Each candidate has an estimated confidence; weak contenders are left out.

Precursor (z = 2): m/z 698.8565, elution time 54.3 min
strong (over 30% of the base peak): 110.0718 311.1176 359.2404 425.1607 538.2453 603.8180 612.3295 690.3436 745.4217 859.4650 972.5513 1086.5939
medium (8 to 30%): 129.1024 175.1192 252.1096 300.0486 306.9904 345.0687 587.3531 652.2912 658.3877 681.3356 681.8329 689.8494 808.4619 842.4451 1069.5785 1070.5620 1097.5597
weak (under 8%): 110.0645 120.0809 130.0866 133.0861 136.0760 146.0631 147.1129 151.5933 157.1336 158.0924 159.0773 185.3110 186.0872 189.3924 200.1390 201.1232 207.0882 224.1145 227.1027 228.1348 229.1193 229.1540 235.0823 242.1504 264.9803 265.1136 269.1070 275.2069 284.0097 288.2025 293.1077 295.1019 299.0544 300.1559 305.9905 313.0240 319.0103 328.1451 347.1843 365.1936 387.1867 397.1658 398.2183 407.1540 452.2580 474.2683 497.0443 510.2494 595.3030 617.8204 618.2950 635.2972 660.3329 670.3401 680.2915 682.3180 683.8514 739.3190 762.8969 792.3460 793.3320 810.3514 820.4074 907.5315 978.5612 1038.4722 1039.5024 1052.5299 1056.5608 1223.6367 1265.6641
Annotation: 612.3295 [y11²⁺] | 1086.5939 [y10] | 110.0718 [imm. H] | 859.4650 [y8] | 311.1176 [b2] | 425.1607 [b3] | 972.5513 [y9] | 690.3436 [precursor-NH3²⁺] | 359.2404 [y3] | 745.4217 [y7] | 603.8180 [y11-NH3²⁺] | 538.2453 [b4] | 252.1096 [internal HN] | 689.8494 [precursor-H2O²⁺] | 175.1192 [y1] | 658.3877 [y6] | 587.3531 [y5] | 652.2912 [b5] | 842.4451 [y8-NH3] | 397.1658 [a3] | 510.2494 [a4] | 474.2683 [y4] | 365.1936 [internal HNL] | 293.1077 [b2-H2O] | 1038.4722 [b9] | 739.3190 [b6] | 792.3460 [b7-H2O] | 229.1193 [internal LD] | 224.1145 [internal HN-CO] | 300.1559 [internal ALD] | 810.3514 [b7] | 407.1540 [b3-H2O] | 793.3320 [b7-NH3] | 201.1232 [internal LD-CO] | 288.2025 [y2] | 228.1348 [internal NL] | 158.0924 [y1-NH3] | 200.1390 [internal NL-CO] | 387.1867 [internal SALD] | 146.0631 [a1] | 159.0773 [internal SA]
Sequences that fit: {"(ac)-MHNLNSALDALR": "99%"}
Modifications: acetylation on the N-terminus | Theoretical neutral mass: 1395.6929 Da | Matched intensity: 80% | Bonds covered: 11 of 11 | Source protein: Neurogenin-3 (NEUROG3, Q9Y4Z2) | Residues: 96-107 | Stretches of unproven order: none

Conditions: Organism: Homo sapiens. The digest was prepared with trypsin. MS/MS fragmentation: HCD.